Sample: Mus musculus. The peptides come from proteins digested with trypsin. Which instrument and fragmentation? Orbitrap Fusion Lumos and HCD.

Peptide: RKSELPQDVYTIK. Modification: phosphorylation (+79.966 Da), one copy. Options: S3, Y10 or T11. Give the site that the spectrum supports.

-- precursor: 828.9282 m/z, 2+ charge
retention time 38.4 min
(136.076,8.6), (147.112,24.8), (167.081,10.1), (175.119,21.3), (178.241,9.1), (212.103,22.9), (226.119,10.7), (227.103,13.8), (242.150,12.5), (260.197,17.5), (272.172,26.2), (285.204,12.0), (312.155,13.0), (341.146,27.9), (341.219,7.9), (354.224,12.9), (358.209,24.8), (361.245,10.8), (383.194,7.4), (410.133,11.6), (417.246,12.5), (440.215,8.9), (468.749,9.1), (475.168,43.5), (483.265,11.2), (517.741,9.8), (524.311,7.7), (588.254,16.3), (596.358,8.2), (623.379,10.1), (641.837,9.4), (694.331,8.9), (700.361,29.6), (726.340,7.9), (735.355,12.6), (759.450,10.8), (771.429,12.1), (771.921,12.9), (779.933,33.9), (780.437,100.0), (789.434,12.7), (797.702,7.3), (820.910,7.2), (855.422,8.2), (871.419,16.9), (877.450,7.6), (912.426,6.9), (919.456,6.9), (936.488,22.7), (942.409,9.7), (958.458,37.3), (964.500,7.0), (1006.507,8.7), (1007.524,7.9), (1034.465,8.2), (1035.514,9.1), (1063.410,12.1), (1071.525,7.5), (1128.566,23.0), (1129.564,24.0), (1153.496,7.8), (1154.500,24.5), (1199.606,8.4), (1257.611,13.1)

The site is S3, that is, RKS[Phospho]ELPQDVYTIK. The observation of b8^2 at 517.741, y5 at 623.379 and b5 at 694.331 is consistent with S3 and inconsistent with Y10. Compatible with y3 at 361.245, b8^2 at 517.741 and y5 at 623.379: S3. Not compatible: T11.

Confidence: high
What each peak is:
136.076 immonium Y
147.112 y1
260.197 y2
285.204 b2
341.146 internal-PQD
354.224 b3-H3PO4
361.245 y3
410.133 internal-S[Phospho]EL
440.215 internal-PQDV
468.749 b8-H3PO4^2
483.265 b4-H3PO4
517.741 b8^2
524.311 y4
596.358 b5-H3PO4
623.379 y5
694.331 b5
779.933 prec-H3PO4^2
919.456 b7
936.488 b8-H3PO4
1034.465 b8